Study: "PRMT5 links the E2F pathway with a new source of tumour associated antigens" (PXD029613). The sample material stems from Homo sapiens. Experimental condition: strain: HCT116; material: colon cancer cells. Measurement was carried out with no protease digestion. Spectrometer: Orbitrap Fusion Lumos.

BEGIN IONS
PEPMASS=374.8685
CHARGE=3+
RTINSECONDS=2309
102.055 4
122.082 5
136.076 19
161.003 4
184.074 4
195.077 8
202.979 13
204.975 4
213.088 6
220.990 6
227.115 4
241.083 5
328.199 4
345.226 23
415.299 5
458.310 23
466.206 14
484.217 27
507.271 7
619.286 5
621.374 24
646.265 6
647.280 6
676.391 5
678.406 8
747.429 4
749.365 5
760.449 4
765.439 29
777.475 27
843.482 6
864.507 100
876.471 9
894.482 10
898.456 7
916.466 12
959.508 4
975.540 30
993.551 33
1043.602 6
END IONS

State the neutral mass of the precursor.
Applying (m/z − 1.00728) × 3 yields 1121.584 Da.

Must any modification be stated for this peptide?
No modifications to list.

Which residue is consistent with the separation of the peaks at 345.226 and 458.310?
The residue mass of leucine or isoleucine (L/I) is 113.084, which matches the gap of 113.084.

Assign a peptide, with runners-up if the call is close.
EESRYLRAV, 99%

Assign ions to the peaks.
- a1, 102.055
- immonium Y, 136.076
- b2-H2O, 241.083
- y3-NH3, 328.199
- y3, 345.226
- y4, 458.310
- b4-H2O, 484.217
- y5, 621.374
- b5-H2O, 647.280
- y6-NH3, 760.449
- y6, 777.475
- y7, 864.507
- b7-H2O, 916.466
- y8-H2O, 975.540
- y8, 993.551